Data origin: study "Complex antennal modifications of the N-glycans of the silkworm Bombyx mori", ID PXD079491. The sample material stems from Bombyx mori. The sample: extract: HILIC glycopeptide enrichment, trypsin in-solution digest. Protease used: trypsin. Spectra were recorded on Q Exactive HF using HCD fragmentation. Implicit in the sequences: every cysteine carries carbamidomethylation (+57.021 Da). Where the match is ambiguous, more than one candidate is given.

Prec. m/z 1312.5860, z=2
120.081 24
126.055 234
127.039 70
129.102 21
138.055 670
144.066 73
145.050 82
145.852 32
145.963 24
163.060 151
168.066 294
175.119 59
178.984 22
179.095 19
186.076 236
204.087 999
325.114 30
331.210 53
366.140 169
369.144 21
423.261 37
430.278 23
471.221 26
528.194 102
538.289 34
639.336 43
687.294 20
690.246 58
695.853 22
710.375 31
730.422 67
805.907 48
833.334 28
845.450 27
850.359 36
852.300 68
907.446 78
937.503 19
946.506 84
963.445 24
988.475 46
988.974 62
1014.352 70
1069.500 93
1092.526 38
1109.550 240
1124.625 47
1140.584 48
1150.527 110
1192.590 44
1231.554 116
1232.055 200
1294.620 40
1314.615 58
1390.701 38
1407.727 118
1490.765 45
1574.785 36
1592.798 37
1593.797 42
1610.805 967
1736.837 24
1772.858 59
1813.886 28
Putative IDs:
  FSNITDNSVVGVR carrying about 1216 Da of N-glycan of unsettled composition (90%)
Peak annotations:
  120.081 immonium F
  138.055 HexNAc fragment oxonium
  144.066 HexNAc fragment oxonium
  168.066 HexNAc-2H2O oxonium
  175.119 y(1)
  186.076 HexNAc-H2O oxonium
  204.087 HexNAc oxonium
  331.210 y(3)
  366.140 HexHexNAc oxonium
  430.278 y(4)
  528.194 Hex2HexNAc oxonium
  730.422 y(7)
  805.907 Y1++
  845.450 y(8)
  907.446 Y2++
  946.506 y(9)
  988.475 Y3++
  988.974 Y3++ 13C
  1069.500 Y4++
  1150.527 Y5++
  1407.727 Y0
  1610.805 Y1
  1813.886 Y2